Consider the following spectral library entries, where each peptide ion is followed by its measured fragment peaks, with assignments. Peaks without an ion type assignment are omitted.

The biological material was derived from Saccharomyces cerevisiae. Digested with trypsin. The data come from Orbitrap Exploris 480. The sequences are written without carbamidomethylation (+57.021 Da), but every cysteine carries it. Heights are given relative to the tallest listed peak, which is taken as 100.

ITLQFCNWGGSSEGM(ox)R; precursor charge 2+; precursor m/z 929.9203
m_z=796.326 | i=100 | assignment=y8
m_z=732.326 | i=87 | assignment=y8-CH4SO
m_z=215.139 | i=74 | assignment=b2
m_z=1339.551 | i=64 | assignment=y12-CH4SO
m_z=1192.475 | i=62 | assignment=y11-CH4SO
m_z=187.144 | i=46 | assignment=a2
m_z=918.411 | i=45 | assignment=y9-CH4SO
m_z=1256.478 | i=42 | assignment=y11
m_z=1097.445 | i=38 | assignment=y10 iso1
m_z=343.197 | i=36 | assignment=int TLQ
m_z=982.399 | i=35 | assignment=y9
m_z=1096.445 | i=35 | assignment=y10
m_z=197.129 | i=34 | assignment=b2-H2O
m_z=310.213 | i=31 | assignment=b3-H2O
m_z=1033.441 | i=31 | assignment=y10-CH4SO iso1
m_z=1403.546 | i=28 | assignment=y12
m_z=379.176 | i=26 | assignment=y3
m_z=739.301 | i=26 | assignment=y7
m_z=1032.447 | i=25 | assignment=y10-CH4SO
m_z=101.071 | i=24 | assignment=Imm-Q
m_z=757.800 | i=22 | assignment=y13-NH3 2+
m_z=456.282 | i=21 | assignment=b4
m_z=603.346 | i=17 | assignment=b5
Certainty: 0.90